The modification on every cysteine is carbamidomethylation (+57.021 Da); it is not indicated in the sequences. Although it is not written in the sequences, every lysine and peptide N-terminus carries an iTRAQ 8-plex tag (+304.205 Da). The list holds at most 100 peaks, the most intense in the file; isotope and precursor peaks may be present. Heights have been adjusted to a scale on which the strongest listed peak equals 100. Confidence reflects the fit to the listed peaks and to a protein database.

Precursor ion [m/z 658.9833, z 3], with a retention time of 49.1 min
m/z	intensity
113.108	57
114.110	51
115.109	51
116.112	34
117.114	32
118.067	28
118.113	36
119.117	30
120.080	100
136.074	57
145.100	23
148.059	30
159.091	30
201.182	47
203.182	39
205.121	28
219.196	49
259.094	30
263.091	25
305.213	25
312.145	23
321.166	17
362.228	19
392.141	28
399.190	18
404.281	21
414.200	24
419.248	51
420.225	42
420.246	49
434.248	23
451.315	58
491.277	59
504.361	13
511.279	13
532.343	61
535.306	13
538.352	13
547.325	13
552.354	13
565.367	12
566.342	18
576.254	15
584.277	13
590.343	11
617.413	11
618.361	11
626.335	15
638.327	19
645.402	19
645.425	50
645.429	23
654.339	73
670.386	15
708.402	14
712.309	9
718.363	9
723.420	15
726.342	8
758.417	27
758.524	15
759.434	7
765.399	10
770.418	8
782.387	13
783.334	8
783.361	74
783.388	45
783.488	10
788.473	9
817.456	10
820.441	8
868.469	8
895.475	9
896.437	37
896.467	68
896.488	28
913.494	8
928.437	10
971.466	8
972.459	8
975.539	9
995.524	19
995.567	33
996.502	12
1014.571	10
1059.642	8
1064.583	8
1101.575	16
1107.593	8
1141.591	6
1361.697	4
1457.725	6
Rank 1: DAYELVFEDAGVVDE
Probability: 0.99
Mods: only the fixed ones
Calculated mass: 1973.9413 Da
Error: -6.7 ppm
Matched intensity: 33%
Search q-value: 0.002
Order taken from the database: F7-A10, G11-V13
Assignments:
mz,ion
654.34,b3
896.47,b5
491.28,b2
113.11,reporter
136.07,immonium Y
114.11,reporter
115.11,reporter
420.25,b1
783.39,b4
118.11,reporter
116.11,reporter
117.11,reporter
119.12,reporter
148.06,y1
305.21,cleaved tag
263.09,y2
995.52,b6
626.34,a3
868.47,a5
1457.73,b10

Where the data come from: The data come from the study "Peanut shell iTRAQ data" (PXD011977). The sample was sourced from Arachis hypogaea. Conditions of this sample: run type: fraction series; material: shell; extract: high-pH reversed-phase peptide fraction; itraq channels: mixed treatment conditions. The peptides come from proteins digested with trypsin. The mass spectrometer used for acquisition was TripleTOF 5600.